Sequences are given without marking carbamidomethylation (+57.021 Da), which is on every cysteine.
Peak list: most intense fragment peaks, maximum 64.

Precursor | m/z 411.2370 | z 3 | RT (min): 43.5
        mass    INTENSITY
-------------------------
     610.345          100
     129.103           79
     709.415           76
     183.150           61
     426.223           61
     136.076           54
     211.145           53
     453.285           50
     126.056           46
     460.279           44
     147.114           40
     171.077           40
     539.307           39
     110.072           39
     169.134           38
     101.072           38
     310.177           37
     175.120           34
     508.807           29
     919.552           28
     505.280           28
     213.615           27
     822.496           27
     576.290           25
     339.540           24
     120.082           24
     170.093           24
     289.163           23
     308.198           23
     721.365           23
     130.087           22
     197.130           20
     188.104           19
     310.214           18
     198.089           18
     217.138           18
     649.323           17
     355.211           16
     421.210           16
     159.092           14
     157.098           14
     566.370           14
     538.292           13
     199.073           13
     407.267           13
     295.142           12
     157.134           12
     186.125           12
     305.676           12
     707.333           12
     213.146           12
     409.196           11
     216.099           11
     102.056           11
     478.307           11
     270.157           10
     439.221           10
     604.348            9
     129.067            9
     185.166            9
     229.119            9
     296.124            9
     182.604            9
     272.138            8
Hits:
1. QSPPLVALHNR: 99%
Molecular formula: C54H90N18O15 | Explained intensity: 56% | Cleavages seen: 9 of 10 | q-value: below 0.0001 | Source protein: Mitochondrial 54S ribosomal protein YmL3 (MRPL3, Q5A798) | Location: 97-107 | Taxon: Candida albicans
Explained peaks: y(5) (610.345); y(6) (709.415); PL-CO internal (183.150); y(3) (426.223); PL internal (211.145); y(8)^2 (460.279); y(4) (539.307); imm H (110.072); a(1) (101.072); y(1) (175.120); y(9)^2 (508.807); y(8) (919.552); b(5)-H2O (505.280); y(3)^2 (213.615); y(7) (822.496); y(9)^3 (339.540); y(2) (289.163); PPL internal (308.198); a(2) (188.104); PLV internal (310.214); b(2)-H2O (198.089); y(6)^2 (355.211); b(2)-NH3 (199.073); PPLV internal (407.267); b(3)-H2O (295.142); y(5)^2 (305.676); y(3)-NH3 (409.196); b(2) (216.099); PPLVA internal (478.307); y(4)^2 (270.157); b(6)-H2O (604.348); b(3)-NH3 (296.124); y(2)-NH3 (272.138)

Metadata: organism=Candida albicans. Experimental condition: material: isolated mitochondria; extract: FASP trypsin digest. Peptides were produced with trypsin as the protease. Fragmentation by HCD; spectra measured on LTQ Orbitrap Elite.